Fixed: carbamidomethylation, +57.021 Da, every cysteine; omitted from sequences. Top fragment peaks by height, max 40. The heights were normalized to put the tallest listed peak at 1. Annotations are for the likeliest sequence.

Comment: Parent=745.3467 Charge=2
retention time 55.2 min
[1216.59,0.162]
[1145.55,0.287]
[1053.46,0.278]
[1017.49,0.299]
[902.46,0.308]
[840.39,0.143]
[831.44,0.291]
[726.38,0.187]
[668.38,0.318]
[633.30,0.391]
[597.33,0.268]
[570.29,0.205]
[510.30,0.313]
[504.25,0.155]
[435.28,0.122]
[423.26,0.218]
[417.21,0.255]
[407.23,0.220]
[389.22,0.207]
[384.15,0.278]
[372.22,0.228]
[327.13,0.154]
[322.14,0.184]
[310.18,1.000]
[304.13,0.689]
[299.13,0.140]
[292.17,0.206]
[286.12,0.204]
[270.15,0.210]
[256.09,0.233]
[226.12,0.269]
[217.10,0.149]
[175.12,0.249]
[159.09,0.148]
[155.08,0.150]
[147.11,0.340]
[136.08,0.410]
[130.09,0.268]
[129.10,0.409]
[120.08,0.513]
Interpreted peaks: 120.08 (Imm-F) | 129.10 (y1-H2O) | 130.09 (y1-NH3) | 136.08 (Imm-Y) | 147.11 (y1) | 256.09 (b3-H2O) | 292.17 (y2-H2O) | 304.13 (internal SFS-H2O) | 310.18 (y2) | 322.14 (internal SFS) | 327.13 (b4-H2O) | 384.15 (b5-H2O) | 423.26 (y3) | 510.30 (y4) | 597.33 (y5) | 726.38 (y6-H2O) | 831.44 (y7) | 902.46 (y8) | 1017.49 (y9) | 1145.55 (y11) | 1216.59 (y12)
Candidates, best first:
1. EGSAGADASFSSLYK	secure
Chemical formula: C64H96N16O25
Mass error: +3.8 ppm
Organism: Homo sapiens

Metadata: The specimen is from Homo sapiens. The data were collected using HCD fragmentation.